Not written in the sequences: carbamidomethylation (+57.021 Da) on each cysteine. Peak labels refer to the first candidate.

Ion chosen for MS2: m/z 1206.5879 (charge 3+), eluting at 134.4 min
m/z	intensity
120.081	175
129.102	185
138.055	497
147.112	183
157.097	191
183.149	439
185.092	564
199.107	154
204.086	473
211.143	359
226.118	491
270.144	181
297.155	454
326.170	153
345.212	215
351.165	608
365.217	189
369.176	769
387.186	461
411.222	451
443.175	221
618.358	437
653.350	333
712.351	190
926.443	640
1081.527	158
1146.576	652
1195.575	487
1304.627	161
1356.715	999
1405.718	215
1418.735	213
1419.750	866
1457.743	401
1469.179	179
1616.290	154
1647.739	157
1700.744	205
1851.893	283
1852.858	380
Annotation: 147.112 y1 +K | 411.222 y3 +YT | 653.350 y5 +LE | 1081.527 y9 | 1195.575 y10 +N | 1851.893 y16 | 926.443 y16 2+ | 185.092 b2 +SP | 387.186 b4 +TT | 712.351 b7 +PID | 129.102 y1-H2O | 369.176 b4-H2O | 157.097 a2 | 326.170 PID internal | 443.175 PSEE internal
Proposed sequence: SPTTPIDPEKQWNLASPSEETLNEGEILEYTK picked at isotope +1 (65%); alternatively SPTTPIDPEKQWN(deam)LASPSEETLNEGEILEYTK (15%); alternatively SPTTPIDPEKQ(deam)WNLASPSEETLNEGEILEYTK (5%)
Source protein: Calmodulin-regulated spectrin-associated protein 2 (CAMSAP2, Q08AD1)
Species: Homo sapiens
Measured neutral mass: 3616.742 Da (M+1 peak)

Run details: The biological material was derived from Homo sapiens. Proteins were cut into peptides with trypsin. The peptide ions were fragmented by HCD.